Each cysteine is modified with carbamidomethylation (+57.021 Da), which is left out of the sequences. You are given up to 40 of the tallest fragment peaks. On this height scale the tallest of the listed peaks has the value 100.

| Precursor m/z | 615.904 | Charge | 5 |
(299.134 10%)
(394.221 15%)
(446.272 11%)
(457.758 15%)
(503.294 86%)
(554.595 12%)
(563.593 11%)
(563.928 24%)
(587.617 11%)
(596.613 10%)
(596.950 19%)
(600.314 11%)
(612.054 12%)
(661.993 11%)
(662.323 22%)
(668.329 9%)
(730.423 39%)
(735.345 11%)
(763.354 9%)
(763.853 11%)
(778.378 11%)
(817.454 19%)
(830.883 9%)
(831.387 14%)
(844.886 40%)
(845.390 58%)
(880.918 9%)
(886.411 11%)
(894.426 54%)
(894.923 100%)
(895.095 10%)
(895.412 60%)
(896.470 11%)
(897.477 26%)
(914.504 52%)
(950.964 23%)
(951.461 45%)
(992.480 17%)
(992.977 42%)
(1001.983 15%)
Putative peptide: KAGHPFM[Oxidation]W[Trp->Kynurenin]NEHLGYVLTCPSNLGTGLR, 30% or KAGHP[Oxidation]FMW[Trp->Kynurenin]NEHLGYVLTCPSNLGTGLR, 5% or anything else, 65%
The peaks do not settle the modification site.
Precursor neutral mass: 3074.484 Da
Peak annotations, taking the likeliest candidate:
(299.134 10%) [internal PSN]
(394.221 15%) [b4]
(446.272 11%) [y4]
(457.758 15%) [y9²⁺]
(503.294 86%) [y5]
(554.595 12%) [?]
(563.593 11%) [b14³⁺]
(563.928 24%) [?]
(587.617 11%) [?]
(596.613 10%) [b15³⁺]
(596.950 19%) [b15³⁺ iso1]
(600.314 11%) [?]
(612.054 12%) [?]
(661.993 11%) [?]
(662.323 22%) [?]
(668.329 9%) [?]
(730.423 39%) [y7]
(735.345 11%) [?]
(763.354 9%) [b13²⁺]
(763.853 11%) [b13²⁺ iso1]
(778.378 11%) [?]
(817.454 19%) [y8]
(830.883 9%) [?]
(831.387 14%) [?]
(844.886 40%) [b14²⁺]
(845.390 58%) [b14²⁺ iso1]
(880.918 9%) [?]
(886.411 11%) [?]
(894.426 54%) [b15²⁺]
(894.923 100%) [b15²⁺ iso1]
(895.095 10%) [?]
(895.412 60%) [?]
(896.470 11%) [?]
(897.477 26%) [y9-NH3]
(914.504 52%) [y9]
(950.964 23%) [b16²⁺]
(951.461 45%) [b16²⁺ iso1]
(992.480 17%) [b17-H2O²⁺]
(992.977 42%) [b17-NH3²⁺]
(1001.983 15%) [?]

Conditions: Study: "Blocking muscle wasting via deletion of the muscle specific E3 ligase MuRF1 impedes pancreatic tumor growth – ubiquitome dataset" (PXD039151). The sample is from Mus musculus. Proteolytic enzyme: trypsin. Acquired on Orbitrap Fusion Lumos with HCD.